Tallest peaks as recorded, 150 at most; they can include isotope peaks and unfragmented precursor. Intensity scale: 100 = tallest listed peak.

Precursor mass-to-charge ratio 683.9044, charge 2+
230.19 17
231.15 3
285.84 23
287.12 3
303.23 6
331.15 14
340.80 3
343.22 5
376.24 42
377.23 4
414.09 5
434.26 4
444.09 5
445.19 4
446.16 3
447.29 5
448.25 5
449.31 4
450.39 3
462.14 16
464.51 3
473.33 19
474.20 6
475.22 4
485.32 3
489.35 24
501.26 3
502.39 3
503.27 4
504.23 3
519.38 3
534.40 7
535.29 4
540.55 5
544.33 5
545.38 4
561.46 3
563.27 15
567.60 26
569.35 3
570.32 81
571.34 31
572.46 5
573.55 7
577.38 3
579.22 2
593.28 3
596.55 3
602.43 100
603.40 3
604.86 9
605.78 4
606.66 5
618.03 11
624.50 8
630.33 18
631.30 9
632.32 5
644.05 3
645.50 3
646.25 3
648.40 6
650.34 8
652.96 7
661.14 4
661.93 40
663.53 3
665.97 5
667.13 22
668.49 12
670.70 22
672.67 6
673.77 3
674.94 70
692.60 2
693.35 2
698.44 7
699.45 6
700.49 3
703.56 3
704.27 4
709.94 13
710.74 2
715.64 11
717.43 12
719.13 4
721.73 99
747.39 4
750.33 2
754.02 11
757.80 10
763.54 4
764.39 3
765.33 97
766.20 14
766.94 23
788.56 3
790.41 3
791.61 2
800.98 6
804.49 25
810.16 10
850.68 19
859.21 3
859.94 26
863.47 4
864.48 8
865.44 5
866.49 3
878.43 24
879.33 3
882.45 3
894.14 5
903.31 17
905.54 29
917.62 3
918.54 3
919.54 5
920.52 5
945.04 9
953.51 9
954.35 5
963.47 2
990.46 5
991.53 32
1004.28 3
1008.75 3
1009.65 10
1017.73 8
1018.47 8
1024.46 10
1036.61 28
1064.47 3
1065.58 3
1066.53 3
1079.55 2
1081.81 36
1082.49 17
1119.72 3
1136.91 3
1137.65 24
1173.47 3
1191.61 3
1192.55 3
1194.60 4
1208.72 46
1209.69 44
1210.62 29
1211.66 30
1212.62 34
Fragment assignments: y_1 (376.24) | y_2 (489.35) | y_3 (602.43) | y_4 (717.43) | y_5 (804.49) | y_6 (905.54) | y_7 (1036.61) | b_1 (331.15) | b_2 (462.14) | b_3 (563.27) | b_4 (650.34) | b_5 (765.33) | b_6 (878.43) | b_7 (991.53) | b_5-H2O (747.39) | a_1 (303.23) | a_2 (434.26) | parent-H2O²⁺ (674.94) | y_1 isotope (377.23) | y_3 isotope (603.40) | b_5 isotope (766.20) | b_6 isotope (879.33)
ID: [+229.1629]-TMTSDILK[+229.1629], probability 0.99
PTMs: a TMT 6/10/11-plex tag on the N-terminus and a TMT 6/10/11-plex tag on K8
Chemical formula: C54[13C]8H109N11[15N]2O18S
Monoisotopic mass: 1365.7943 Da
Precursor mass error: -0.1 ppm
Share of listed intensity explained: 32%
Backbone bonds with an ion: 7 of 7
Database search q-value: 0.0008
Protein: Mitotic spindle assembly checkpoint protein MAD2B (MAD2L2, Q9UI95)
Observed mass: 1365.794 Da
Order taken from the database: none

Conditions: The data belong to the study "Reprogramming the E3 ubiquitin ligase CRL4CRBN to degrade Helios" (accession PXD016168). The sample derives from Homo sapiens. Experimental condition: run type: fraction series; strain: Jurkat; material: cells; health: T-cell acute lymphoblastic leukemia cell line; time: 4 hours; tmt channels: vehicle (DMSO) x3, ALV1 1 µM, ALV2 1 µM; fraction: 5. Proteolysis was carried out with trypsin. Instrument and fragmentation method: Orbitrap Fusion Lumos, CID. Low-resolution MS/MS; allow 0.5 m/z on fragment masses.